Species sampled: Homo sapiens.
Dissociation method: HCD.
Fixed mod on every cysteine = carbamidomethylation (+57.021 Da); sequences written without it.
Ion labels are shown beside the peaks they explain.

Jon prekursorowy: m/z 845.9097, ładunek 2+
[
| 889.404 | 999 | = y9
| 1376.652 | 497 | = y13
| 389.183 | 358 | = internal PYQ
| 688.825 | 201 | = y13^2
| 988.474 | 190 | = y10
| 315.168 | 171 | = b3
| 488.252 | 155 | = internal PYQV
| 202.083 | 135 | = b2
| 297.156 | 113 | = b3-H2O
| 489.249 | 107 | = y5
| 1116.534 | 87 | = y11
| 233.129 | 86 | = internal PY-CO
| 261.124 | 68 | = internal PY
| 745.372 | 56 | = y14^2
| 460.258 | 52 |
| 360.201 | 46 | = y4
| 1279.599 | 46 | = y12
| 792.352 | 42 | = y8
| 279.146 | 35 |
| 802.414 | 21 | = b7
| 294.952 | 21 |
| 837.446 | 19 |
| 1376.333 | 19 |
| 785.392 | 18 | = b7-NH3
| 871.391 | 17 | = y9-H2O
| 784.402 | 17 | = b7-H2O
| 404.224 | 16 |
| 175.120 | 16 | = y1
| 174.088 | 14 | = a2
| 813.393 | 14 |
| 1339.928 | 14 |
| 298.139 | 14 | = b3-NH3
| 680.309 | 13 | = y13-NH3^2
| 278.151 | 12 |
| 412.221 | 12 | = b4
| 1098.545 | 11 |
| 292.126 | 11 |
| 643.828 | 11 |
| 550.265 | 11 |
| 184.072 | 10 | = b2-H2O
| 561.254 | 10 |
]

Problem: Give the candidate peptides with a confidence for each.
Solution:
- NSLPYQVPTSDEGGAR [0.99]

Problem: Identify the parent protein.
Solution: Calcium-binding and coiled-coil domain-containing protein 2 (CALCOCO2, Q13137), residues 354 to 369.